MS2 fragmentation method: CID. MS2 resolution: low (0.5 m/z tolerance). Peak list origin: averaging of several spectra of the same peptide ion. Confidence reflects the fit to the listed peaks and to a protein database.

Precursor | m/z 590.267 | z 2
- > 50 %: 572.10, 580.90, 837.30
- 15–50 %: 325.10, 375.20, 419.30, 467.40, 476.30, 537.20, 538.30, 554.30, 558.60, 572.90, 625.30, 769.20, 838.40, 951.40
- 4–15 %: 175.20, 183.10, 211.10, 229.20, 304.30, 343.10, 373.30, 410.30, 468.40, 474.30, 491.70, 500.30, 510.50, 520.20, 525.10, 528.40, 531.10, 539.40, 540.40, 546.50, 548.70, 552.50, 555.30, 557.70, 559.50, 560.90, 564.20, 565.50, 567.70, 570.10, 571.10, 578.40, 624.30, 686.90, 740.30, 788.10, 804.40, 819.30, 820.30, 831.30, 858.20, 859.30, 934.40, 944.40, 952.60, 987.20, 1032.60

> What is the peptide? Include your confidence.
#1 EVNPDSYAER	99%

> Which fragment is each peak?
175.20 -> y1, 211.10 -> b2-H2O, 229.20 -> b2, 304.30 -> y2 or y5-H2O²⁺, 325.10 -> b3-H2O, 343.10 -> b3, 375.20 -> y3, 410.30 -> y7-H2O²⁺, 419.30 -> y7²⁺, 467.40 -> y8-H2O²⁺, 476.30 -> y8²⁺, 520.20 -> y4-H2O, 537.20 -> b5-H2O, 538.30 -> y4, 539.40 -> y4+i, 580.90 -> prec-H2O²⁺, 624.30 -> b6-H2O, 625.30 -> y5, 740.30 -> y6, 819.30 -> y7-H2O, 837.30 -> y7, 838.40 -> y7+i, 934.40 -> y8-NH3, 951.40 -> y8, 952.60 -> y8+i, 1032.60 -> y9-H2O